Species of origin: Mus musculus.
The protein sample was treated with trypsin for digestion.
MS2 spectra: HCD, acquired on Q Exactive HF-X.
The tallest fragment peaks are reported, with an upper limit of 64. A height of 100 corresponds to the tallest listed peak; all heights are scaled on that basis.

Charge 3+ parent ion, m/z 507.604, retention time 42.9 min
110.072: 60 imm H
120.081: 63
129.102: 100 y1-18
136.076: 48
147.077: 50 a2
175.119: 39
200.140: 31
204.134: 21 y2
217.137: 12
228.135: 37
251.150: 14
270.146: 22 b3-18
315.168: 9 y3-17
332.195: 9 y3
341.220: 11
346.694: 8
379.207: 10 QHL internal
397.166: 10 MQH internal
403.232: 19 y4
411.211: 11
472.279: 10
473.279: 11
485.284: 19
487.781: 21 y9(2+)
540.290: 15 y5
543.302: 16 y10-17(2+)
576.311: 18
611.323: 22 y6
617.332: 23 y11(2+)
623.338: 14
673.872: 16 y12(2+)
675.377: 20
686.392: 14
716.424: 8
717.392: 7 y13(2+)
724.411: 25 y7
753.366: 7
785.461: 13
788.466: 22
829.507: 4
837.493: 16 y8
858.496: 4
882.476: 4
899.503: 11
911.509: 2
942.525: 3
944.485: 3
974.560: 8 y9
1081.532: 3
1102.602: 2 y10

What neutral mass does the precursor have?
Computed: 1519.790 Da. Method: (m/z − 1.00728) × 3.

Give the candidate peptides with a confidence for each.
{"SSLMQHLLAHAQGK": 0.99}

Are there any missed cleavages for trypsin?
Count: 0.

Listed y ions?
y2, y3, y4, y5, y6, y7, y8, y9, y10, y11, y12 and y13.

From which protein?
Zinc finger and SCAN domain-containing protein 10 (Zscan10, Q3URR7), residues 447 to 460.

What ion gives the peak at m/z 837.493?
m/z 837.493 is due to y8, that is, the last 8 residues (LLAHAQGK), charge 1+.